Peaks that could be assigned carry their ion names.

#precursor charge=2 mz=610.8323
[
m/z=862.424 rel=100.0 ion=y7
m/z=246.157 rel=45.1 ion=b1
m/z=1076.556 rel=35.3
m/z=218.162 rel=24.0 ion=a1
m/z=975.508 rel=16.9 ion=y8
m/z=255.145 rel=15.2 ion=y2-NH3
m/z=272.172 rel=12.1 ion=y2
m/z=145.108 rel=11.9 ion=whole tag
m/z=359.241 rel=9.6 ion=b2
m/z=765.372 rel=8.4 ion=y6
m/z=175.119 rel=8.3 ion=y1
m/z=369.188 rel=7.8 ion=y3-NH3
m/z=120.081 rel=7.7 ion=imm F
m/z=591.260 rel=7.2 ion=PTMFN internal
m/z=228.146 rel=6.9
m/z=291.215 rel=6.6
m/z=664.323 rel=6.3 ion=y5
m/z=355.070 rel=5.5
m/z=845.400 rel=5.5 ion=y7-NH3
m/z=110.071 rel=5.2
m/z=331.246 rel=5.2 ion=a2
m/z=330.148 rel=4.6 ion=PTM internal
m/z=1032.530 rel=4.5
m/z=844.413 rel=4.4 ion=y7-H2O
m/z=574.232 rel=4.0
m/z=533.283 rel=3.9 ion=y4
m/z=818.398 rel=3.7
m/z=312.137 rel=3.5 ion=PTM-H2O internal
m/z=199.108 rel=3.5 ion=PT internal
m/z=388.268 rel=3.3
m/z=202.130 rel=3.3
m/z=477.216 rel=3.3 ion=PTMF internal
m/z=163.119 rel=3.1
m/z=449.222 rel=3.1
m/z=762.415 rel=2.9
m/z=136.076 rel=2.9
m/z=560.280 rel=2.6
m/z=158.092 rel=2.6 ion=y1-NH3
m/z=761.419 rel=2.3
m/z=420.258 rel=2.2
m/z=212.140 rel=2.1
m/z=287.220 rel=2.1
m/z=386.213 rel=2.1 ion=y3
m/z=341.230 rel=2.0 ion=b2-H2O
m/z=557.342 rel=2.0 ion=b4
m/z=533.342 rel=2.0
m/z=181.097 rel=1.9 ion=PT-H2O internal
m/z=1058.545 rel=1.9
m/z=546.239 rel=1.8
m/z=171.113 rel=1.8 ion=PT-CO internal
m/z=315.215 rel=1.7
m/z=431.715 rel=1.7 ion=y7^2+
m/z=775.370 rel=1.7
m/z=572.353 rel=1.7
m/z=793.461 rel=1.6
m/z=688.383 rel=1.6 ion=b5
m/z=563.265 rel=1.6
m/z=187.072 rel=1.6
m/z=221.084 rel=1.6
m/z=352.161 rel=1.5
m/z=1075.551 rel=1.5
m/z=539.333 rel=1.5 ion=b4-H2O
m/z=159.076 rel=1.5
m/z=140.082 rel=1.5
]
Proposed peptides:
1. (+144.10)-TIPTMFNPR - 99%
Modifications: an iTRAQ 4-plex tag on the N-terminus | Backbone bonds with an ion: 8 of 8 | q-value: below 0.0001 | Source protein: Kelch-like protein 10 (Klhl10, Q9D5V2) | Protein's organism: Mus musculus | Observed mass: 1219.650 Da | Residues the ladder does not order: none

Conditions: The biological material was derived from Mus musculus. Experimental condition: material: sperm; itraq mix: Cmtm4 knockout and wild type. Digestion enzyme: trypsin. The mass spectrometer was Q Exactive.